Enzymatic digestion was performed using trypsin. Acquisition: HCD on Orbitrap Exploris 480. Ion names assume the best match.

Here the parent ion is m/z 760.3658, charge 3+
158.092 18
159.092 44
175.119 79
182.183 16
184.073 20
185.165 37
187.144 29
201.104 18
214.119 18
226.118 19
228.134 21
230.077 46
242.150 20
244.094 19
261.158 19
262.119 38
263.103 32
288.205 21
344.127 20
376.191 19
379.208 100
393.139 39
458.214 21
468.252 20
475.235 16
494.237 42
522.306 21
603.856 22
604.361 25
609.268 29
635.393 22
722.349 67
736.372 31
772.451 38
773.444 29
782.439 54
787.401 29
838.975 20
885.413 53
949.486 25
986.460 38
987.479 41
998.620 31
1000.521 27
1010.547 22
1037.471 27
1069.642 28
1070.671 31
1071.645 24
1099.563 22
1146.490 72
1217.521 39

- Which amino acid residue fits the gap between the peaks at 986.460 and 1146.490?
  The match is cysteine (C) with carbamidomethylation: gap 160.030, residue mass 160.031.

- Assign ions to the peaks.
  158.092: y1-NH3
175.119: y1
214.119: internal GGV
262.119: b3
379.208: y3
494.237: y4
609.268: y5
722.349: y6
736.372: b7
885.413: y7
949.486: b9
986.460: y8
1146.490: y9
1217.521: y10

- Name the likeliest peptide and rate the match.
  FGGVDFLVNLAC[+57.0215]TYLDDGFR, near certain, 99%
Another precursor seems to contribute: NDYWM[+15.9949]PMDQYIGGIEHAILHLLYAR (4+), giving b2 230.077, b3 393.139, y4 522.306, y5 635.393, y6 772.451, y8 998.620